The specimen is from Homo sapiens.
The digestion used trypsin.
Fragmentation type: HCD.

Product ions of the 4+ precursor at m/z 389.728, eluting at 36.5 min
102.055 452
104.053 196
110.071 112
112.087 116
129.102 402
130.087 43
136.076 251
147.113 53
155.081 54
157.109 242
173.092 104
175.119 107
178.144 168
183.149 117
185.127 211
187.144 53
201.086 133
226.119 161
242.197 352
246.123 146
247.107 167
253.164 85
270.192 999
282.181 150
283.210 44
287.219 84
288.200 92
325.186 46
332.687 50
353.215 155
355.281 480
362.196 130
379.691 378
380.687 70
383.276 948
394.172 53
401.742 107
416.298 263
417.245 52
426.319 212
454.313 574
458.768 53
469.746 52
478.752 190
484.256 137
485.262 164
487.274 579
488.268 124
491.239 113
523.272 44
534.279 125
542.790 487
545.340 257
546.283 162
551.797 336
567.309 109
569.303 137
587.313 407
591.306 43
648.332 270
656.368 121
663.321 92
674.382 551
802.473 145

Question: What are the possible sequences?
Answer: RLIAEGNKEELRK
Match confidence: 99%
Also possible: n/a

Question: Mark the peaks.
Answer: 147.113 -> y1, 416.298 -> y3, 545.340 -> y4, 674.382 -> y5, 802.473 -> y6, 401.742 -> y6++, 458.768 -> y7++, 487.274 -> y8++, 325.186 -> y8+++, 551.797 -> y9++, 587.313 -> y10++, 270.192 -> b2, 383.276 -> b3, 454.313 -> b4, 129.102 -> y1-H2O, 130.087 -> y1-NH3, 656.368 -> y5-H2O, 542.790 -> y9-H2O++, 253.164 -> b2-NH3, 242.197 -> a2, 355.281 -> a3, 426.319 -> a4, 173.092 -> AE-CO internal, 185.127 -> IA internal, 201.086 -> AE internal, 102.055 -> immonium E, 112.087 -> immonium R-NH3

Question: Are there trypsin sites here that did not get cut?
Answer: It contains 3, located after R1, K8 and R12.

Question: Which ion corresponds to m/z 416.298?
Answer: At m/z 416.298 the ion is y3, which denotes the last 3 residues (LRK), charge 1+.